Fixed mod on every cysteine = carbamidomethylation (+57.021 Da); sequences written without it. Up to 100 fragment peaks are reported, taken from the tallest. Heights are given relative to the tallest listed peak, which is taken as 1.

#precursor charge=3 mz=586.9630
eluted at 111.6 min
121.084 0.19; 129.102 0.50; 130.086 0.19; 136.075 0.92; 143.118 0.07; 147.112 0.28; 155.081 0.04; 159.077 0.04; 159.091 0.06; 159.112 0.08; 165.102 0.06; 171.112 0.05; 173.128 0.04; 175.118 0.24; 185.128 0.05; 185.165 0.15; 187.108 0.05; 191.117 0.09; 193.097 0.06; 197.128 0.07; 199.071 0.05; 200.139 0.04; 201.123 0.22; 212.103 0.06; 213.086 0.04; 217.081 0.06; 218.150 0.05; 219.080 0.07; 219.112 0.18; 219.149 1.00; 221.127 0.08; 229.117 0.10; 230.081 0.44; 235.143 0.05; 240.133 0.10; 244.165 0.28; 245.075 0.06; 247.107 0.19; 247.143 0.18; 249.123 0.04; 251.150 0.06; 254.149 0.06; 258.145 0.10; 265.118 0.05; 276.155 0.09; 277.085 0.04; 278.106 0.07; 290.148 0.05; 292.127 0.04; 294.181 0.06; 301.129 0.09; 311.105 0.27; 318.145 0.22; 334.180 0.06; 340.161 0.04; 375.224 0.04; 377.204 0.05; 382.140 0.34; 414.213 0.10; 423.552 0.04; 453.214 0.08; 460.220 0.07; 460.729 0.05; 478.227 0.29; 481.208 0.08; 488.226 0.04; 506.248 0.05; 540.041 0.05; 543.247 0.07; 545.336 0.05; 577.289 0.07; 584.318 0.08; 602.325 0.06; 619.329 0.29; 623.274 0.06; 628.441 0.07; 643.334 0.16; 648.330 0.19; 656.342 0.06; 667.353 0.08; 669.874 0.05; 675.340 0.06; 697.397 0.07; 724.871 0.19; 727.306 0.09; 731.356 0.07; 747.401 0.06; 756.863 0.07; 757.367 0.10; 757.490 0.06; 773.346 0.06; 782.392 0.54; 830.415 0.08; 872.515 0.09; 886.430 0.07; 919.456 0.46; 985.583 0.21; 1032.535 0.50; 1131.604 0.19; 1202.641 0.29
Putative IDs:
1) FVYM[Oxidation]AVLHYLETEK - confident
Mods: oxidation on M4
Molecular formula: C83H123N17O23S
Calculated monoisotopic mass: 1757.8698 Da
Matched intensity: 45%
Bonds covered: 12 of 13
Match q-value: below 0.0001
Protein's organism: Mytilus edulis
Precursor neutral mass: 1757.867 Da
Ion assignments:
147.112 → y1
276.155 → y2
377.204 → y3
506.248 → y4
619.329 → y5
782.392 → y6
919.456 → y7
1032.535 → y8
1131.604 → y9
1202.641 → y10
675.340 → y11^2+
247.143 → b2
129.102 → y1-H2O
130.086 → y1-NH3
258.145 → y2-H2O
219.149 → a2
382.140 → int(YM[Oxidation]A)
414.213 → int(LHY)
481.208 → int(VYM[Oxidation]A)
136.075 → imm(Y)

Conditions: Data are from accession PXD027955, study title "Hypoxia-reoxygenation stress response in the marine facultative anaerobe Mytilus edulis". Species of origin: Mytilus edulis. Sample details: material: digestive gland mitochondria; extract: phosphoprotein enrichment; treatment: normoxic control. Enzyme used for proteolysis: trypsin. These spectra were measured on Q Exactive.